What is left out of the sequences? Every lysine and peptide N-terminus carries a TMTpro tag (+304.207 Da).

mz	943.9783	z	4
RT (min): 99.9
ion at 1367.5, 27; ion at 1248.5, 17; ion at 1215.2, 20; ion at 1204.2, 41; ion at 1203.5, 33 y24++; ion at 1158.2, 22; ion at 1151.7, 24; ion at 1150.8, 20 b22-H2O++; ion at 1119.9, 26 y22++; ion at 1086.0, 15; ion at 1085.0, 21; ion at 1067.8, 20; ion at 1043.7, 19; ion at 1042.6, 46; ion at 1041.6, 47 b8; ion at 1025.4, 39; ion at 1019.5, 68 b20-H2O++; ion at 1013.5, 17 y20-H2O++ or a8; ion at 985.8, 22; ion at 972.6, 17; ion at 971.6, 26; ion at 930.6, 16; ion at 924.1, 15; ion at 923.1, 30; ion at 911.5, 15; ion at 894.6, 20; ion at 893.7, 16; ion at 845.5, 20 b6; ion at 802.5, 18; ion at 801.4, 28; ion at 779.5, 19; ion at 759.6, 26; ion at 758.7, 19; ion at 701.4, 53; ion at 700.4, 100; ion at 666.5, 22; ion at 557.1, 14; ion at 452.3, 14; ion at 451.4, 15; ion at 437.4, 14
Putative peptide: GAM[Oxidation]PPAPVPAGTPAPPGPATMMPDGTLGLTPPTTER[Deamidated]
Certainty: outside chance
Not ruled out: GAM[Oxidation]PPAPVPAGTPAPPGPATMMPDGTLGLTPPTTER via the M+1 peak - outside chance
The 1 Da shift has two readings: isotope or deamidation.

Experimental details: The specimen is from Homo sapiens. Sample conditions: strain: HEK293T; material: cultured cells; extract: AHA-labelled newly synthesized proteins, streptavidin enrichment. Proteins were digested with trypsin. Mass spectrometer Orbitrap Fusion Lumos, fragmentation CID. Fragments were measured at unit resolution, so match them within 0.5 m/z.